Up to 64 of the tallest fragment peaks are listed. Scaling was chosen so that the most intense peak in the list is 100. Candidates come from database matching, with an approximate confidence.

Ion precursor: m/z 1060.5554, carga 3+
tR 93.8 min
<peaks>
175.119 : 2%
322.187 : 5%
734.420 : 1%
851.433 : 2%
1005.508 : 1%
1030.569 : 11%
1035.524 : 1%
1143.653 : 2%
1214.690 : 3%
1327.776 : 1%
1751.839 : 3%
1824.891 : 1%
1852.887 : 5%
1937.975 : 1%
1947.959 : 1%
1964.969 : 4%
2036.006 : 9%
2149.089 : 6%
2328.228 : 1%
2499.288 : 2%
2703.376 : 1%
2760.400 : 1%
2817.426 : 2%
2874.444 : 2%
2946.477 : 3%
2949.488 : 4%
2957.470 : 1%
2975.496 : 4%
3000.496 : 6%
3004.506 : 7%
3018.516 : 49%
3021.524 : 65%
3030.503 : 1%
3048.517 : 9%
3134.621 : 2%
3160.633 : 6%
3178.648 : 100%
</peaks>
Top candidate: no peptide assigned
Measured neutral mass: 3178.644 Da

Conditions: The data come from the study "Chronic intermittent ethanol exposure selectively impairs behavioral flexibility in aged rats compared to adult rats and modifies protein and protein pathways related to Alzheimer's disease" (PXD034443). The biological source of the sample is Rattus norvegicus. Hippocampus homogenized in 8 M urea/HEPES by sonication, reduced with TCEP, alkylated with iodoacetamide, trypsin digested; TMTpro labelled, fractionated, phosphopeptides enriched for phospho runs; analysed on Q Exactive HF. Protease for the digest: trypsin. These spectra were measured on Q Exactive HF.